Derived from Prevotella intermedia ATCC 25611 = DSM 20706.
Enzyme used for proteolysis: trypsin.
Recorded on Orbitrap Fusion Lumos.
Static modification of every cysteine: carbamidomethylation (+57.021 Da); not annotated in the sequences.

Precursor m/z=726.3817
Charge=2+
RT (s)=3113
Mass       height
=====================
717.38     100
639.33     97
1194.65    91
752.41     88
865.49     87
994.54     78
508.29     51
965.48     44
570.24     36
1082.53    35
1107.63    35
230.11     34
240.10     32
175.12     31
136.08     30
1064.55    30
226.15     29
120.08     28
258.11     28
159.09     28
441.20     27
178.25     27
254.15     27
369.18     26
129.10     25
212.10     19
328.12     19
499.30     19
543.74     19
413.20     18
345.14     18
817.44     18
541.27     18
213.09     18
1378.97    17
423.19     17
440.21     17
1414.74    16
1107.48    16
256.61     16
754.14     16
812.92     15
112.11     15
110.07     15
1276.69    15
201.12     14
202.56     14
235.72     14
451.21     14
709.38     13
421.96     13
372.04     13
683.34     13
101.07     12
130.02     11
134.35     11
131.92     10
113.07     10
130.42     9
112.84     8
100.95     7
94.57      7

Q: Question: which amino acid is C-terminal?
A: Arginine, R.

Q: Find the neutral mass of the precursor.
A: First m/z − 1.00728, then × 2: 1450.749 Da.

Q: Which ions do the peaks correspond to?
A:
- y1+ +R, 175.12
- y4+ +GYI, 508.29
- y5+ +M, 639.33
- y6+ +I, 752.41
- y7+ +L, 865.49
- y8+ +E, 994.54
- y9+ +L, 1107.63
- y10+ +S, 1194.65
- b2+ +QE, 258.11
- b3+ +S, 345.14
- b2-H2O+, 240.10
- b3-NH3+, 328.12
- b4-H2O+, 440.21
- b4-NH3+, 441.20
- b5-NH3+, 570.24
- a1+, 101.07
- a2+, 230.11
- precursor-H2O++, 717.38
- SL internal, 201.12
- Y immonium, 136.08

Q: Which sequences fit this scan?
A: QESLELIMGYIR
Probability correct: 0.99
Runners-up: none found

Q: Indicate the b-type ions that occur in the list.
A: b2 and b3.

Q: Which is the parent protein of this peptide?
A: Sodium:proton antiporter (CTM50_06395, A0A2D3NBB3), residues 590 to 601; number of other genes with the same peptide: 11.

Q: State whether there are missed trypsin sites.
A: It has none.